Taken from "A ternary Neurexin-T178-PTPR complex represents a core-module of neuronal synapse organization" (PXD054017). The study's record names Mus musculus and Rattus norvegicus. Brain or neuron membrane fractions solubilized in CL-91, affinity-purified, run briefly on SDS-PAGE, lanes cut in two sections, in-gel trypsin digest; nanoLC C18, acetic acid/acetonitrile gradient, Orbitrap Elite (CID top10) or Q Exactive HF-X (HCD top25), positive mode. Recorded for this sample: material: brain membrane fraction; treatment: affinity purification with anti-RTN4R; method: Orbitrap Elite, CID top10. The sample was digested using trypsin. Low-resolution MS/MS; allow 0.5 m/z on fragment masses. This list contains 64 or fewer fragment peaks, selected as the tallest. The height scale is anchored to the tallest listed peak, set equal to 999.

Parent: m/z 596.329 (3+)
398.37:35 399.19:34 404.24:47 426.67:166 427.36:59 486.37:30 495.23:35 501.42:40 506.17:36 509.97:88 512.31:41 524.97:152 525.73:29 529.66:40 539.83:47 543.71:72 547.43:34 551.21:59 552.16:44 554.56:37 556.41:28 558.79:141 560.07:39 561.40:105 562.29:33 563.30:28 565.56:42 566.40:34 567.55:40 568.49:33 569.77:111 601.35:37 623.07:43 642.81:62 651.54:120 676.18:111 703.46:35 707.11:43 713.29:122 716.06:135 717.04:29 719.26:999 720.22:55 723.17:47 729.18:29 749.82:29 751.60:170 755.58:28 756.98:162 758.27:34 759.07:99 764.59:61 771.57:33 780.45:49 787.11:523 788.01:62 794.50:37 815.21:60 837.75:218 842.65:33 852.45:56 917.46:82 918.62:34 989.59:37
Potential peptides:
1. ITAAEALKHPWISH[+57.0215]R (confidence 45%)
Observed mass: 1785.965 Da
Identified fragments: 787.11 y13++, 837.75 y14++, 751.60 y12++, 426.67 y6++, 524.97 y13+++, 558.79 y14+++, 716.06 y11++, 651.54 y10++, 917.46 b9-H2O+, 852.45 y6+, 989.59 y7+, 918.62 b9-H2O+ M+1